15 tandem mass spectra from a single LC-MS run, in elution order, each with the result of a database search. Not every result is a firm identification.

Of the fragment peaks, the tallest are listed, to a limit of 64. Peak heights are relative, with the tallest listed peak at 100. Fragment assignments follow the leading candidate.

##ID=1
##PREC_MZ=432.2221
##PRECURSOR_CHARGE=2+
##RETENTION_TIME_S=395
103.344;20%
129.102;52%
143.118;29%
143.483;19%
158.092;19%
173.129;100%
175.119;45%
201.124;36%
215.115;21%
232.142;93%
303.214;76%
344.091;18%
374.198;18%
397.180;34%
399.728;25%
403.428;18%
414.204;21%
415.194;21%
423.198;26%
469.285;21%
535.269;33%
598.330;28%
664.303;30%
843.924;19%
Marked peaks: nothing assigned
Best candidate: no reliable match

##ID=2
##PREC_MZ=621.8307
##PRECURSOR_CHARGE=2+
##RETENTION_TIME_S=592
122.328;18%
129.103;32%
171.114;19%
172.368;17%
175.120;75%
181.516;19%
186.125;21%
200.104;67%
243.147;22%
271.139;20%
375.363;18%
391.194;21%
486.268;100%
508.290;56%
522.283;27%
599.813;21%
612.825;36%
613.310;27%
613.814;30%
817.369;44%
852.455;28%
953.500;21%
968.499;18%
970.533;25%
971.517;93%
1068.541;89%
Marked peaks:
171.114  b2
175.120  y1
391.194  y3
612.825  prec-H2O++
613.310  prec-NH3++
613.814  prec-NH3++ iso1
817.369  y7
852.455  b8
953.500  b9
1068.541  b10
Best candidate: VAVRPEAETDR
Certainty: 85%
PTMs: none
Theoretical neutral mass: 1241.6364 Da
Intensity explained: 40%
Bonds covered: 5 of 10

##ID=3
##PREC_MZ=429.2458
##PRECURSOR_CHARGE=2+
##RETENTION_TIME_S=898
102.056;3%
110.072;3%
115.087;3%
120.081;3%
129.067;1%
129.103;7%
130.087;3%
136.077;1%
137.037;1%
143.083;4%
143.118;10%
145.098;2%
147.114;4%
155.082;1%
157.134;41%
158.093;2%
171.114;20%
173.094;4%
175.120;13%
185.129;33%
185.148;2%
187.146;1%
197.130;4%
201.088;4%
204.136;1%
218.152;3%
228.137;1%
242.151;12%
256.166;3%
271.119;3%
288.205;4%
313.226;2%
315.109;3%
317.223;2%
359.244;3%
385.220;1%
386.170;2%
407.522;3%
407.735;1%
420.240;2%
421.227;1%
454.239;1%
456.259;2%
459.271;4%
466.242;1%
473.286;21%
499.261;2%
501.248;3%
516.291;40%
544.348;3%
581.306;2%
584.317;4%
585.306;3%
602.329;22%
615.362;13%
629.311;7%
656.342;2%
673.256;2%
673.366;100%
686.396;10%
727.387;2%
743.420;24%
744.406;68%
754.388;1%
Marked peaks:
102.056  imm E
115.087  int(AA-CO)
143.083  int(AA)
157.134  a2
158.093  y1-NH3
173.094  int(AE-CO)
175.120  y1
185.129  b2
201.088  int(AE)
256.166  b3
288.205  y2
359.244  y3
386.170  int(AAEN)
420.240  prec-H2O++
456.259  y4-NH3
473.286  y4
584.317  y5-H2O
585.306  y5-NH3
602.329  y5
656.342  y6-NH3
673.366  y6
744.406  y7
Best candidate: LAAENALR
Certainty: 98%
PTMs: none
Theoretical neutral mass: 856.4767 Da
Intensity explained: 61%
Bonds covered: 7 of 7
Apparently also in the isolation window: LGAVGGNIR/2 at m/z 428.76, with b2 171.114, b3 242.151, y4 459.271, y5 516.291, y6 615.362, y7 686.396, y8 743.420

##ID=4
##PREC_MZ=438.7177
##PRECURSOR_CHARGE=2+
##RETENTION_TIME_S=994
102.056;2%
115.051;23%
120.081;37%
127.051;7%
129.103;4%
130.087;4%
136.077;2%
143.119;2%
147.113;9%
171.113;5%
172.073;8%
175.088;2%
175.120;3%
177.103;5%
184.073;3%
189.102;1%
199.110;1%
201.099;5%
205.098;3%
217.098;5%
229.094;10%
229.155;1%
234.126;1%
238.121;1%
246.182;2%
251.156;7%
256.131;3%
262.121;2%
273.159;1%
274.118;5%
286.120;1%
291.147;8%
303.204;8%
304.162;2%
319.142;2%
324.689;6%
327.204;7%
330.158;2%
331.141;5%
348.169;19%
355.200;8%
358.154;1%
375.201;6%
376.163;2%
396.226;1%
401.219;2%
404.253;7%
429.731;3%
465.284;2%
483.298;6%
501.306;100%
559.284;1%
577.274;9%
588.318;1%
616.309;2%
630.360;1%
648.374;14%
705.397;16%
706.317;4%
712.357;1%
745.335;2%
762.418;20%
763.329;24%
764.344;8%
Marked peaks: nothing assigned
Best candidate: unidentified
A peptide near this m/z would explain some peaks: GGGGFPTGVK/2 at m/z 438.73, with b2 115.051, y1 147.113, b3 172.073, b4 229.094, y2 246.182, y3 303.204, b5 376.163, y4 404.253, y5 501.306, y6 648.374, y7 705.397, y8 762.418

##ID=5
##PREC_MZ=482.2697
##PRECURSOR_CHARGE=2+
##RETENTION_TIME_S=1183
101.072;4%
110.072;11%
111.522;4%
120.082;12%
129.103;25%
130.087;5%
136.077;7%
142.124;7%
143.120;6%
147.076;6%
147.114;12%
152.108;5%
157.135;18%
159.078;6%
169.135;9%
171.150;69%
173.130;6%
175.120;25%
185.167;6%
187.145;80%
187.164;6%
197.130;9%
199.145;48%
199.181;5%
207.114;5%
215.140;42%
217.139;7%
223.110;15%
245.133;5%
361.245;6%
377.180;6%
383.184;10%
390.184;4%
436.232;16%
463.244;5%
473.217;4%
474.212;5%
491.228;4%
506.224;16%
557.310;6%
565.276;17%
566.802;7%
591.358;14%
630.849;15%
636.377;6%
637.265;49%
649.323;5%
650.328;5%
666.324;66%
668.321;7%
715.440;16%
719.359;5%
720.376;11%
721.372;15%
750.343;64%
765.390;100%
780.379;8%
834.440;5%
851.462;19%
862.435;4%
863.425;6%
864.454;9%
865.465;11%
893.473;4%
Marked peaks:
120.082  imm F
171.150  a2
175.120  y1
199.145  b2
436.232  y3
565.276  y4
666.324  y5
765.390  y6
864.454  y7
Best candidate: VVVTEFNR
Certainty: 95%
PTMs: none
Theoretical neutral mass: 962.5185 Da
Intensity explained: 36%
Bonds covered: 6 of 7

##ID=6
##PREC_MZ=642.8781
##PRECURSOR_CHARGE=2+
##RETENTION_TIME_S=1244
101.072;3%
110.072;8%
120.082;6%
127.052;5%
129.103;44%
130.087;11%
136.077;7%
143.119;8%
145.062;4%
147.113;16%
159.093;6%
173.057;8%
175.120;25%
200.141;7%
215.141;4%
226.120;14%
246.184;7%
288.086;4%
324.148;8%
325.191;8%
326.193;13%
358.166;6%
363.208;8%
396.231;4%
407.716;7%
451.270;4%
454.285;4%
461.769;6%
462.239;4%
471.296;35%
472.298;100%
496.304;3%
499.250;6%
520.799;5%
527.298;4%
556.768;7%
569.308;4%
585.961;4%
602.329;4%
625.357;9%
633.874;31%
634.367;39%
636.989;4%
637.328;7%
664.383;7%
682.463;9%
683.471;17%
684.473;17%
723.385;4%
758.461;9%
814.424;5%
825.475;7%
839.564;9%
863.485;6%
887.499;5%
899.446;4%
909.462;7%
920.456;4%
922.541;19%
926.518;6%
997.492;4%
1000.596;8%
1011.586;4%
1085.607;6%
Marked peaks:
101.072  a1
175.120  y1
527.298  b4
633.874  prec-H2O++
634.367  prec-NH3++
758.461  y8
887.499  y9
926.518  b9
1000.596  y10
Best candidate: QRLEAASGLLAR
Certainty: 60%

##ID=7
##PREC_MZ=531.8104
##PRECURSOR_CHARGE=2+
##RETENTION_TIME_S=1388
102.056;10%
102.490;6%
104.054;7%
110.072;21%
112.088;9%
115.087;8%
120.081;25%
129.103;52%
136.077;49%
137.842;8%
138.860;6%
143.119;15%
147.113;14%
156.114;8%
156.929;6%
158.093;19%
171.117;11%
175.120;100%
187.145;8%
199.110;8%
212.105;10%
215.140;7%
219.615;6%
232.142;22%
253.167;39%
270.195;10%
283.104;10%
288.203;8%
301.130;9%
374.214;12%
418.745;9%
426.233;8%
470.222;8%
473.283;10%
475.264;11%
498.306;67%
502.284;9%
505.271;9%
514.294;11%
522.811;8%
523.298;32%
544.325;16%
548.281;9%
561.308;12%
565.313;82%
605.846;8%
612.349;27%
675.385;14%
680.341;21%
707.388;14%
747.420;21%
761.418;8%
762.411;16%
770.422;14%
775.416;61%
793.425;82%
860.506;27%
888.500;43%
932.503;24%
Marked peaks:
112.088  imm R-NH3
136.077  imm Y
158.093  y1-NH3
175.120  y1
253.167  b2-NH3
270.195  b2
288.203  y2
475.264  y7++
498.306  b4
523.298  prec-NH3++
548.281  y4-NH3
565.313  y4
612.349  b5
680.341  y5
747.420  a6
775.416  b6
793.425  y6
860.506  a7
888.500  b7
932.503  y7-NH3
Best candidate: IRLDNYIR
Certainty: 98%
PTMs: none
Theoretical neutral mass: 1061.5982 Da
Intensity explained: 61%
Bonds covered: 7 of 7

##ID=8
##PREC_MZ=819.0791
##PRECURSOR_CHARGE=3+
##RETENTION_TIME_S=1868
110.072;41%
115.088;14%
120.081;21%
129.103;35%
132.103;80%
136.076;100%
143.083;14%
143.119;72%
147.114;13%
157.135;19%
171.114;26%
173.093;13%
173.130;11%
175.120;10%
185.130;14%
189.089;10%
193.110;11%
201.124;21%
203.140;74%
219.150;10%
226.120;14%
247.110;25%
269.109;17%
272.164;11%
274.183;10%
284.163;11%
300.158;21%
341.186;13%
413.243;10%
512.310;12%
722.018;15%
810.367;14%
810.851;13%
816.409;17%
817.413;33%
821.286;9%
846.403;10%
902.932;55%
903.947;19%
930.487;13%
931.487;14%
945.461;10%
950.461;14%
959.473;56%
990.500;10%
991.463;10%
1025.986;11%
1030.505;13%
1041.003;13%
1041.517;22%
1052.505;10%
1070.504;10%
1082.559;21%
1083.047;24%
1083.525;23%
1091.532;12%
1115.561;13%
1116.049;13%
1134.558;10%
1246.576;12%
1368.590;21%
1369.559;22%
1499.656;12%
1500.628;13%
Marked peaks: nothing assigned
Best candidate: unassigned

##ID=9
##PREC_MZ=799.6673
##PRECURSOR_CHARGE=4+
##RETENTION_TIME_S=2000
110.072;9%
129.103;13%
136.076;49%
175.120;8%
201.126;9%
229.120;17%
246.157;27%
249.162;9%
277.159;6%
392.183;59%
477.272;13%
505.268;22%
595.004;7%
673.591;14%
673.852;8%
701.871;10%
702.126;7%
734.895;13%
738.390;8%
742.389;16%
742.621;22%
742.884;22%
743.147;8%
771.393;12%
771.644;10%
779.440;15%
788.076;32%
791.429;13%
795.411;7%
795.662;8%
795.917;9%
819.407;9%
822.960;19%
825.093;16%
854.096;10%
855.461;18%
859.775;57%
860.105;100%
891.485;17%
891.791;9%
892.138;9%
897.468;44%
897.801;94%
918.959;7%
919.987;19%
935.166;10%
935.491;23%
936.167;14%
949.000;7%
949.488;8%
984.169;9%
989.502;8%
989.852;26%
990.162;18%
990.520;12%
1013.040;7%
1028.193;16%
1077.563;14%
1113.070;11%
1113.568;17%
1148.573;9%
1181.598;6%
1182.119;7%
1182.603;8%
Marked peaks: nothing assigned
Best candidate: no peptide assigned

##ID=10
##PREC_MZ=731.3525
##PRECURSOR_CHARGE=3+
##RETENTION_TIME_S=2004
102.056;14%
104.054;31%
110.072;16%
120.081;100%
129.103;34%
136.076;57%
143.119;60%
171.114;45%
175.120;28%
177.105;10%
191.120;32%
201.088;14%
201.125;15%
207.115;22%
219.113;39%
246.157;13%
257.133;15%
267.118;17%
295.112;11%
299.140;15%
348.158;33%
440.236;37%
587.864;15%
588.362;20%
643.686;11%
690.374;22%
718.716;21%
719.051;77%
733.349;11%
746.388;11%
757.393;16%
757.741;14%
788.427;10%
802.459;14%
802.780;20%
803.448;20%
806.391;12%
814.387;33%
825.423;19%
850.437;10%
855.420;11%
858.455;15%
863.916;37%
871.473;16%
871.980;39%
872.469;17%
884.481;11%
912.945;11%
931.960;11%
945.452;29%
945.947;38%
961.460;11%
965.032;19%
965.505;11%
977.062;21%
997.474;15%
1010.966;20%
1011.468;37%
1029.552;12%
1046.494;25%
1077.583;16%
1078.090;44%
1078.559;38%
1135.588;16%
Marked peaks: nothing assigned
Best candidate: no confident match

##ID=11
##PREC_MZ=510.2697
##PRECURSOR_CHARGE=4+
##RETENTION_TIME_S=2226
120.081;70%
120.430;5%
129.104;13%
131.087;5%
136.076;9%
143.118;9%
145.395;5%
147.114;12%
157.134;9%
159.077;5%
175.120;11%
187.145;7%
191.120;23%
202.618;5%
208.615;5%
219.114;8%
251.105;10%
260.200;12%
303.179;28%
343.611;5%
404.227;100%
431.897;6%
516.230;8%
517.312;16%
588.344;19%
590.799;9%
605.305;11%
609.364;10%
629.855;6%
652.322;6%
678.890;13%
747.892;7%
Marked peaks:
120.081  imm F
136.076  imm Y
159.077  int(TG)
175.120  y1
191.120  a2
202.618  y4++
219.114  b2
303.179  y3
404.227  y4
517.312  y5
588.344  y6
Best candidate: FADYLHKDAFLEAITGAR
Certainty: 90%
PTMs: none
Theoretical neutral mass: 2037.0320 Da
Intensity explained: 63%
Bonds covered: 6 of 17

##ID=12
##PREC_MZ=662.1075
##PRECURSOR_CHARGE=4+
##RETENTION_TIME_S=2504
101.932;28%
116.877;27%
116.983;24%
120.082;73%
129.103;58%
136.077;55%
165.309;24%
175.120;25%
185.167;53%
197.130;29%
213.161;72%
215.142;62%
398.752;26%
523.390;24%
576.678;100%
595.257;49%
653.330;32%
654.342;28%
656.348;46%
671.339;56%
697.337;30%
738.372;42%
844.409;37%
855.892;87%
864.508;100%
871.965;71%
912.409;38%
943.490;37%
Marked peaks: nothing assigned
Best candidate: no confident match

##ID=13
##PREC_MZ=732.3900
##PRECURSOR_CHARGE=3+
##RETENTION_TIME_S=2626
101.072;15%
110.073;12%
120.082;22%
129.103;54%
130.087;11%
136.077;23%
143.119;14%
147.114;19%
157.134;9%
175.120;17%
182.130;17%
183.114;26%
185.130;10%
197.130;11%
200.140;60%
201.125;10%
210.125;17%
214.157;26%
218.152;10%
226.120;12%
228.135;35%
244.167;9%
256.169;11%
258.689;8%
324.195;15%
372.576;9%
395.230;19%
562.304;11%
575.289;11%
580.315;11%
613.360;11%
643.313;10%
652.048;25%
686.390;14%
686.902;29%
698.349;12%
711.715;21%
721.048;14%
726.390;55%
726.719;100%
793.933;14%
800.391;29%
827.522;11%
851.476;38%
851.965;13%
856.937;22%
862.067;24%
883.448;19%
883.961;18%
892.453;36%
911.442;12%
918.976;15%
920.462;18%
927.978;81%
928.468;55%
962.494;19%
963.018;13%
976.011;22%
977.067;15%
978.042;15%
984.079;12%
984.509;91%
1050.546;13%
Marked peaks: nothing assigned
Best candidate: unidentified

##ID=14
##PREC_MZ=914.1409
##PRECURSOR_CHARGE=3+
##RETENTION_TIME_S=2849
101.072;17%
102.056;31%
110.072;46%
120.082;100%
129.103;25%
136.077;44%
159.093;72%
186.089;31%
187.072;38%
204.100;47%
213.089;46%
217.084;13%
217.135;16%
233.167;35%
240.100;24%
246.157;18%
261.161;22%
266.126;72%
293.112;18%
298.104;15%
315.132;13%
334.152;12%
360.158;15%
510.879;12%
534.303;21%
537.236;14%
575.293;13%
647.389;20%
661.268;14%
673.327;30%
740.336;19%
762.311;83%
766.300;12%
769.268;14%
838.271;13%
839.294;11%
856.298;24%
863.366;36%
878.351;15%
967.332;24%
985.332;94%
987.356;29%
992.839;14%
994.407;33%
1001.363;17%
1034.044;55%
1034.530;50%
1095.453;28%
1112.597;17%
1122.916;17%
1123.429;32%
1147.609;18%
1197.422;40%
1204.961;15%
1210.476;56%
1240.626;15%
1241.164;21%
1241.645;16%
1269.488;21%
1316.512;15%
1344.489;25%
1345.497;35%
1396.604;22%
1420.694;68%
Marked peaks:
101.072  imm Q
110.072  imm H
120.082  imm F
233.167  a2
246.157  y2
261.161  b2
315.132  int(ADAG)
534.303  int(PVTVH)
575.293  b6
647.389  int(PVTVHL)
673.327  y7
1034.044  y19++
1147.609  y22++
1240.626  y24++
1420.694  y13
Best candidate: LFADAGVPVTVHLPFFDLQPGSADAR
Certainty: 80%

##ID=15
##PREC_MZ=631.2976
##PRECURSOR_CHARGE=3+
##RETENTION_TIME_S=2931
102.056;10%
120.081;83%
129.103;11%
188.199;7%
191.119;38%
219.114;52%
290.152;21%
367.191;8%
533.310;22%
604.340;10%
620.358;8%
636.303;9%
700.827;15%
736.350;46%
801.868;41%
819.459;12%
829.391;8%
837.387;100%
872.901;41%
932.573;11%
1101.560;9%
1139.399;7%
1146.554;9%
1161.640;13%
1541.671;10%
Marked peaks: nothing assigned
Best candidate: not identified

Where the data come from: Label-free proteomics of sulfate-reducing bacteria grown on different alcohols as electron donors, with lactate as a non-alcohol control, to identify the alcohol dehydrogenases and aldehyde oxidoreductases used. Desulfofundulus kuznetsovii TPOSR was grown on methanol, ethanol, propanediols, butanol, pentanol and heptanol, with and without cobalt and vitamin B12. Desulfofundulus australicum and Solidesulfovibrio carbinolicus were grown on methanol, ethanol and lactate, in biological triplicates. Experimental condition: material: cells; genotype: wild type; treatment: electron donor: methanol; dose: 20 mM; medium: sulfate basal medium with cobalt and vitamin B12; time: mid-exponential phase. Protease for the digest: trypsin. The mass spectrometer used was Orbitrap Exploris 480, with HCD as the fragmentation method.